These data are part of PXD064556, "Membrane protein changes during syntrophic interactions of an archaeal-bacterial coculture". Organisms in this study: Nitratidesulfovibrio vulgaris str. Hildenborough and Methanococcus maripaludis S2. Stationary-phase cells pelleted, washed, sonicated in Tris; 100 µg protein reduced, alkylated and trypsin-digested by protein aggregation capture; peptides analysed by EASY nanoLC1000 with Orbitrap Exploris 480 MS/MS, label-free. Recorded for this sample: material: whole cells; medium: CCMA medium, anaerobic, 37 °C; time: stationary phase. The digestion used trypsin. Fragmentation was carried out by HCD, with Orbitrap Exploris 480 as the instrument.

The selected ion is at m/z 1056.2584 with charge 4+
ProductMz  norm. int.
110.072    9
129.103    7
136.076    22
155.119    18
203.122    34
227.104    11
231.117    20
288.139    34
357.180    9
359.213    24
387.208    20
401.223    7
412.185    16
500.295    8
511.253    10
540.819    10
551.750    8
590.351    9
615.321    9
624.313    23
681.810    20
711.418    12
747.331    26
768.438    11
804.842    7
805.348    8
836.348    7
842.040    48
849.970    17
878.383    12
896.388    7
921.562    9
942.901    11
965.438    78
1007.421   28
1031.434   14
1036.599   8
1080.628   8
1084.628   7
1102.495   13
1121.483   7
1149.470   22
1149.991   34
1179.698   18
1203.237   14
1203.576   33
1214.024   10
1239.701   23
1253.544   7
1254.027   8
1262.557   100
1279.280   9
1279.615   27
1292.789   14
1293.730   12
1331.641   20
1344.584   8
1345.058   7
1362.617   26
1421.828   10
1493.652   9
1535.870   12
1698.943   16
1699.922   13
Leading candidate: VMGVLDPIRVVIENYPEGQVEEFDMPYHPEDASFGSR
Certainty: 99%
Calculated mass: 4220.9823 Da
Error: +5.2 ppm
Matched intensity: 81%
Backbone bonds with an ion: 21 of 36
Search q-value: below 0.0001
Taxon: Nitratidesulfovibrio vulgaris
Order not fixed by the main ion series: V1-M2, P7-V10, E17-V20, P26-Y27, P29-D31, A32-R37
Ion assignments: imm H = 110.072; imm Y = 136.076; a2 = 203.122; int(PE) = 227.104; b2 = 231.117; b3 = 288.139; int(IEN) = 357.180; a4 = 359.213; b4 = 387.208; int(MGVL) = 401.223; int(PEGQ) = 412.185; b5 = 500.295; int(PEGQV) = 511.253; b10++ = 540.819; y10++ = 551.750; b11++ = 590.351; b6 = 615.321; y6 = 624.313; y12++ = 681.810; b13++ = 711.418; y13++ = 747.331; b14++ = 768.438; y14++ = 804.842; y14++ isotope = 805.348; y22+++ = 842.040; b15++ = 849.970; y15++ = 878.383; y23+++ = 896.388; y16++ = 942.901; y9 = 965.438; y17++ = 1007.421; b10 = 1080.628; y10 = 1102.495; b11 = 1179.698; y31+++ = 1203.237; y31+++ isotope = 1203.576; y21++ = 1214.024; y22-H2O++ = 1253.544; y22-NH3++ = 1254.027; y22++ = 1262.557; y33+++ = 1279.280; y33+++ isotope = 1279.615; b12 = 1292.789; y12 = 1362.617; b13 = 1421.828; y13 = 1493.652; b14 = 1535.870; b15 = 1698.943